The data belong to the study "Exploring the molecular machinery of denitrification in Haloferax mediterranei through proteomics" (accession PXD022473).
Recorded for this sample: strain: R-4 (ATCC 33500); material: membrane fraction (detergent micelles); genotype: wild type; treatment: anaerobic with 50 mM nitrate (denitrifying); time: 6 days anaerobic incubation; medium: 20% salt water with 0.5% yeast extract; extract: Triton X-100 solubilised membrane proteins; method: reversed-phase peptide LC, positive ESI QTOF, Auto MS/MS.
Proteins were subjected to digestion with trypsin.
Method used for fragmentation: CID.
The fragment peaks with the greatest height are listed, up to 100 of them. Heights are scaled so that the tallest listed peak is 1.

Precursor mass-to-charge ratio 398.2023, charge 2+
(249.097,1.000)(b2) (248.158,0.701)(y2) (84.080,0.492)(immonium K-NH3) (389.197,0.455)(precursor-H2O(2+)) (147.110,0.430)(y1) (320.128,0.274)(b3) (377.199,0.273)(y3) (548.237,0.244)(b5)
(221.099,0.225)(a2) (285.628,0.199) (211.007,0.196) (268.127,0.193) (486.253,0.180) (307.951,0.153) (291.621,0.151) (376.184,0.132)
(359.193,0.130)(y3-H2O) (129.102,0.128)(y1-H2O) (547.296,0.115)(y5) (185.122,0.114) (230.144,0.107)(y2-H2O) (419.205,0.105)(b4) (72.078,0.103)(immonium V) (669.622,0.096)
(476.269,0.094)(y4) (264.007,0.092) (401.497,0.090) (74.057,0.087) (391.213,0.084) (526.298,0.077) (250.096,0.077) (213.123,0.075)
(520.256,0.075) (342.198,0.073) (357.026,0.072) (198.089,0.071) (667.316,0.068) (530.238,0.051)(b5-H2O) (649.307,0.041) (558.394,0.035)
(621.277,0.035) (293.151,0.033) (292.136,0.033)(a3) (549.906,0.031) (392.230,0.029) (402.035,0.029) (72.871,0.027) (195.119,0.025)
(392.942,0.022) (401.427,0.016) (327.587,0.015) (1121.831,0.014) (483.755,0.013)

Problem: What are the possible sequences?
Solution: [Gln->pyro-Glu]-QHAVETK, 99%

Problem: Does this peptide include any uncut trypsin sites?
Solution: Count: 0.

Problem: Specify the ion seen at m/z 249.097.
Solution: The m/z 249.097 peak is b2, meaning the first 2 residues (QH), charge 1+.